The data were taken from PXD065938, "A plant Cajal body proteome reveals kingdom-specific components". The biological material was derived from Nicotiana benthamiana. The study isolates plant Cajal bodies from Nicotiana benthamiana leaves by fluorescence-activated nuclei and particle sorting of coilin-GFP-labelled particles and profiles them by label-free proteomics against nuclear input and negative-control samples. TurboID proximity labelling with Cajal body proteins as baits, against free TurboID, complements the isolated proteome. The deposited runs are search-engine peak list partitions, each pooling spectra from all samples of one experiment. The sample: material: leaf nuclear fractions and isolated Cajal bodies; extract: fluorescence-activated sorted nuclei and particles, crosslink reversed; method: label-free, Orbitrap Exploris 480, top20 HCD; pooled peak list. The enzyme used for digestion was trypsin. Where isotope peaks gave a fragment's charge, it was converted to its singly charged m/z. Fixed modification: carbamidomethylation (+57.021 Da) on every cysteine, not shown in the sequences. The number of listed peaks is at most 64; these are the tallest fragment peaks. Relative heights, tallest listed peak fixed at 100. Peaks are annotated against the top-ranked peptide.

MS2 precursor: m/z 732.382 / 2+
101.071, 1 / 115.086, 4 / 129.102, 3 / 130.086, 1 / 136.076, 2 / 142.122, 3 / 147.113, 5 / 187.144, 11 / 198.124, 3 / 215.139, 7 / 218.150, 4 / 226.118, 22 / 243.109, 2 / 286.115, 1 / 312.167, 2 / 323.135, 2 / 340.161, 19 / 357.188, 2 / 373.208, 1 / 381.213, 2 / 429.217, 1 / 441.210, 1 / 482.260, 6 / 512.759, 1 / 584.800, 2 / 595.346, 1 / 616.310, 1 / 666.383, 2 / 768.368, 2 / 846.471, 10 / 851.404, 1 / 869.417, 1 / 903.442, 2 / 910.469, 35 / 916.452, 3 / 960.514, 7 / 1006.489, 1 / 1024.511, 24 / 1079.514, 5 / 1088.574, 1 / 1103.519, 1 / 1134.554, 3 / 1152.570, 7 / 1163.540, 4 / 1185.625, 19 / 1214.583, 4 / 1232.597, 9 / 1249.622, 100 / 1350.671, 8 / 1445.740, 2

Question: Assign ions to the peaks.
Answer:
y1 +K: 147.113
y2 +A: 218.150
y3 +Y: 381.213
y4 +T: 482.260
y5 +I: 595.346
y6 +A: 666.383
y8 +PM(ox): 910.469
y9 +N: 1024.511
y9^2+: 512.759
y10 +Q: 1152.570
y11 +P: 1249.622
y12 +T: 1350.671
b2 +IT: 215.139
b8: 869.417
y1-H2O: 129.102
y1-NH3: 130.086
y8-CH4SO: 846.471
y9-CH4SO: 960.514
y10-CH4SO: 1088.574
y10-H2O: 1134.554
y11-CH4SO: 1185.625
y11-NH3: 1232.597
y11-H2O^2+: 616.310
b8-H2O: 851.404
a2: 187.144
internal PQ-CO: 198.124
internal PQ: 226.118
internal QN: 243.109
internal PQN: 340.161
internal PM(ox)AI: 429.217
internal TPQN: 441.210
immonium Q: 101.071
immonium Y: 136.076

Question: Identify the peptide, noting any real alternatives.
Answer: ITPQNPM(ox)AITYAK (almost certain, 99%)

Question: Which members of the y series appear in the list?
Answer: y1, y2, y3, y4, y5, y6, y8, y9, y10, y11 and y12.